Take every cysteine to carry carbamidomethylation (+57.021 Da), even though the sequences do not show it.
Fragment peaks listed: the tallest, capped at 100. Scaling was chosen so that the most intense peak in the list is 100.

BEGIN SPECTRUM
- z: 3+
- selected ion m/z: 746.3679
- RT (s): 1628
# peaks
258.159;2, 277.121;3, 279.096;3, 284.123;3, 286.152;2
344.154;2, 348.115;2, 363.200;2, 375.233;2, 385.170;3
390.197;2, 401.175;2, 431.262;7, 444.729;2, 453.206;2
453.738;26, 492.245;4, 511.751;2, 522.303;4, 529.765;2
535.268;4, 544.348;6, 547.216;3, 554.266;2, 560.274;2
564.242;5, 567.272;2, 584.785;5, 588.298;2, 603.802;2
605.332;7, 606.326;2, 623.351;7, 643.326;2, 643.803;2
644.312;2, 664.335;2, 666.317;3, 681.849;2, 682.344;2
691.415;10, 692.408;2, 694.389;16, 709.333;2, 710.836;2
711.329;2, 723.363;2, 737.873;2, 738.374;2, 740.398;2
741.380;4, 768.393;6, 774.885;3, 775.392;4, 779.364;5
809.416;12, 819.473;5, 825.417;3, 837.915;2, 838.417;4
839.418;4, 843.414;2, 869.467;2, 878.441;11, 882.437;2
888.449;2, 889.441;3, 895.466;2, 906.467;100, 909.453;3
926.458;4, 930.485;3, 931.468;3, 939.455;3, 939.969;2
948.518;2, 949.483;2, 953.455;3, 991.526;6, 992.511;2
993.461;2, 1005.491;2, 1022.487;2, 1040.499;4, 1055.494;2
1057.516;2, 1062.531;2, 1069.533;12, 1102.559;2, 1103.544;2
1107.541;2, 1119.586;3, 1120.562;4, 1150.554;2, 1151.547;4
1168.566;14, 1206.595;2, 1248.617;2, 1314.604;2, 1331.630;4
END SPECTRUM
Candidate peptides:
#1 SKFEIYGTNQYPDATFSLR [99%]
PTMs: none
Formula: C102H149N25O32
Theoretical neutral mass: 2236.0800 Da
Mass error: +0.8 ppm
Intensity explained: 61%
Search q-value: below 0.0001
Order not fixed by the main ion series: S1-F3, S17-R19
Annotation: [(277.121, "FE internal"), (284.123, "PDA internal"), (344.154, "TNQ internal"), (363.200, "b3+"), (375.233, "y3+"), (385.170, "PDAT internal"), (401.175, "GTNQ internal"), (444.729, "y8-H2O++"), (453.738, "y8++"), (492.245, "b4+"), (511.751, "b9-H2O++"), (522.303, "y4+"), (535.268, "y9++"), (584.785, "b10++"), (588.298, "b5-NH3+"), (605.332, "b5+"), (606.326, "y5-NH3+"), (623.351, "y5+"), (666.317, "b11++"), (694.389, "y6+"), (740.398, "a6+"), (768.393, "b6+"), (809.416, "y7+"), (825.417, "b7+"), (888.449, "y8-H2O+"), (889.441, "y8-NH3+"), (906.467, "y8+"), (926.458, "b8+"), (1022.487, "b9-H2O+"), (1040.499, "b9+"), (1069.533, "y9+"), (1150.554, "b10-H2O+"), (1151.547, "b10-NH3+"), (1168.566, "b10+"), (1314.604, "b11-NH3+"), (1331.630, "b11+")]

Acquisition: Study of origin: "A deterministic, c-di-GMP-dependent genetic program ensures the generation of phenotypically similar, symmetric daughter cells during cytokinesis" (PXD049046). The sample under study is from Myxococcus xanthus. Conditions of this sample: material: cells; treatment: biotin 100 µM and cephalexin 35 µg/ml; time: 4 h; medium: 1% CTT liquid medium; extract: streptavidin enrichment of biotinylated proteins, on-bead tryptic digest. Protein cleavage by trypsin. Instrument used: Orbitrap Exploris 480. Fragmentation used: HCD.